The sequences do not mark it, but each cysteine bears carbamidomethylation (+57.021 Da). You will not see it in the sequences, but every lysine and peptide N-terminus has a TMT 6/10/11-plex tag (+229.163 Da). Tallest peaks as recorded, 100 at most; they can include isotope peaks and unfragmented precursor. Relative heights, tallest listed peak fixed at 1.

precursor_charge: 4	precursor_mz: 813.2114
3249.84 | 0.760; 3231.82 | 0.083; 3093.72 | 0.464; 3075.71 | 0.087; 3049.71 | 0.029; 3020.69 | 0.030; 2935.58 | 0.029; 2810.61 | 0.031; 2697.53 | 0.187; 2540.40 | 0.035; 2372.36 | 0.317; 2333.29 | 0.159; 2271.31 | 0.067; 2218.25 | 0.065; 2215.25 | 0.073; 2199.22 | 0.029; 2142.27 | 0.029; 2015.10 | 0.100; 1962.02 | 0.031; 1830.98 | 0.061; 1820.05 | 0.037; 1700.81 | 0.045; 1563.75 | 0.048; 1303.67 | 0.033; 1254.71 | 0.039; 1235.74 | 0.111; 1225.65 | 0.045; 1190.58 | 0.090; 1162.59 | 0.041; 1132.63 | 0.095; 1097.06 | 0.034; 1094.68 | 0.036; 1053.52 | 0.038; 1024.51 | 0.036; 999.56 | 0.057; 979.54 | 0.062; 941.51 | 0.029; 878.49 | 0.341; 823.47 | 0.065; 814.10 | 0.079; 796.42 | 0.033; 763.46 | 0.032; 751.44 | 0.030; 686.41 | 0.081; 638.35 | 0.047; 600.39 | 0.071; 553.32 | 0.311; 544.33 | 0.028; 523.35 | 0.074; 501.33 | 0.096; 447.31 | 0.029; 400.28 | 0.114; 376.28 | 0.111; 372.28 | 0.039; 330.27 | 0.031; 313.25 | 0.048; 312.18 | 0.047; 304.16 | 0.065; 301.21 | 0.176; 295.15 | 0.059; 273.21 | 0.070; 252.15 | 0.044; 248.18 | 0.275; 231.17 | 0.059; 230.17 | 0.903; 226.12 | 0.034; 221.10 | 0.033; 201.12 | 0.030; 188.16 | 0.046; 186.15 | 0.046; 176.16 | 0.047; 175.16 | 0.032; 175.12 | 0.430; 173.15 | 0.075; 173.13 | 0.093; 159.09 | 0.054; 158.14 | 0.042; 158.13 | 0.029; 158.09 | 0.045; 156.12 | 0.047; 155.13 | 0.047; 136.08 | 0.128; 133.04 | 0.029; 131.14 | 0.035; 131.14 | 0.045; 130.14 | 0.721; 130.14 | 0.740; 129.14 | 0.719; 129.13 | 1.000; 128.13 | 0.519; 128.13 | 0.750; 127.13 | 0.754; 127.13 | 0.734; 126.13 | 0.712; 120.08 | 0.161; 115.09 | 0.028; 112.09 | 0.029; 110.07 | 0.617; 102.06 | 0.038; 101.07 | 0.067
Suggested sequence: AVTVYDKPASFFKETPLDLQHR (confidence 99%)
Modifications: only the fixed ones; Formula: C142[13C]12H240N33[15N]3O40; Monoisotopic mass: 3248.8166 Da; Matched intensity: 78%; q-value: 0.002; Protein: Chitobiosyldiphosphodolichol beta-mannosyltransferase (ALG1, Q9BT22); Observed mass: 3248.816 Da; Order not shown by the fragments: P8-K13, P16-D18
Explained peaks: 101.07 imm(Q), 102.06 imm(E), 110.07 imm(H), 112.09 imm(R-NH3), 120.08 imm(F), 126.13 tag reporter, 127.13 tag reporter, 127.13 tag reporter, 128.13 tag reporter, 128.13 tag reporter, 129.13 tag reporter, 129.14 tag reporter, 130.14 tag reporter, 130.14 tag reporter, 131.14 tag reporter, 131.14 tag reporter, 136.08 imm(Y), 158.09 y1-NH3, 173.13 internal VT-CO, 175.12 y1, 201.12 internal VT, 230.17 intact tag, 231.17 intact tag M+1, 273.21 a1, 295.15 y2-NH3, 301.21 b1, 312.18 y2, 372.28 a2, 400.28 b2, 501.33 b3, 553.32 y4, 600.39 b4, 763.46 b5, 878.49 b6, 979.54 y8, 1235.74 b7, 2015.10 y15, 2142.27 b13, 2271.31 b14, 2372.36 b15, 2697.53 b18, 2810.61 b19, 3075.71 b21, 3249.84 prec

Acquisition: Sample organism: Homo sapiens. Digested with trypsin. For these measurements the instrument was Q Exactive HF-X. The software merged each recognised isotope cluster into one peak at charge 1.